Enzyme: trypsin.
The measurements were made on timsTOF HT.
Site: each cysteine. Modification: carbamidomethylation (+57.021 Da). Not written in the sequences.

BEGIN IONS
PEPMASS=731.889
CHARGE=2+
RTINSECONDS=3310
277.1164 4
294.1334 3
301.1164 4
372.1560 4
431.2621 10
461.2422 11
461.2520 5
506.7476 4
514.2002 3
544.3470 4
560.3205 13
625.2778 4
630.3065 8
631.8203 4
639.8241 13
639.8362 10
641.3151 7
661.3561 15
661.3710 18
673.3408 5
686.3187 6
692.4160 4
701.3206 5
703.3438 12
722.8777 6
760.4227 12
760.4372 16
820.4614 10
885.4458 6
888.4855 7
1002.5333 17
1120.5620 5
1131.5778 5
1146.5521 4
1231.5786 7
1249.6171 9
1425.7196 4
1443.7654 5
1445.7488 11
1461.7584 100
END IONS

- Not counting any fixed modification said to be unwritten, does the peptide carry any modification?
  None.

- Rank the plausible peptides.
  ALFENQVTVSAQR
Confidence in the match: 99%

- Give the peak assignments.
  560.3205,y5
661.3561,y6
760.4372,y7
888.4855,y8
1131.5778,y10
639.8241,y11²⁺
461.2422,b4
703.3438,b6
1002.5333,b9
686.3187,b6-NH3
885.4458,b8-H2O
722.8777,prec-H2O²⁺
372.1560,int ENQ

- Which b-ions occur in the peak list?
  b4, b6 and b9.